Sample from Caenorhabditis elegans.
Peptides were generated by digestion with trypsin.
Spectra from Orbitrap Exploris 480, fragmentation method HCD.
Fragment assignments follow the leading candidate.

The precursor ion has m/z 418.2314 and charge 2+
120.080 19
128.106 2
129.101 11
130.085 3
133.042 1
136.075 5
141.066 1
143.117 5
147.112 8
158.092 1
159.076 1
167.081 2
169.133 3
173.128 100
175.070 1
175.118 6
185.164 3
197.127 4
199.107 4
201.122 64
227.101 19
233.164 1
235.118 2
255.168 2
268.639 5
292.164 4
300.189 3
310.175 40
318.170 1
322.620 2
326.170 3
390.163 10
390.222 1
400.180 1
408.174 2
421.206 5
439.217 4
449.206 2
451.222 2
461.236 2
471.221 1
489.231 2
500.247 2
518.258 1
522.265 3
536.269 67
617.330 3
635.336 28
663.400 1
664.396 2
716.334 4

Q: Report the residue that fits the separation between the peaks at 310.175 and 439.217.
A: That is a gap of 129.042, so it matches glutamate (E) (residue mass 129.043).

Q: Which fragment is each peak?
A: y_1 +K 147.112; y_2 +Y 310.175; y_3 +E 439.217; y_4 +P 536.269; y_4++ 268.639; y_5 +V 635.336; y_5++ 318.170; b_2 +SL 201.122; b_3 +V 300.189; y_1-H2O 129.101; y_1-NH3 130.085; y_2-H2O 292.164; y_3-H2O 421.206; y_4-H2O 518.258; y_5-H2O 617.330; a_2 173.128; internal-VP-CO 169.133; internal-VP 197.127; internal-PE-CO 199.107; internal-PE 227.101; internal-VPE 326.170; internal-PEY 390.163; internal-VPEY 489.231; Y immonium 136.075

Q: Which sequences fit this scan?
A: {"SLVPEYK": "99%"}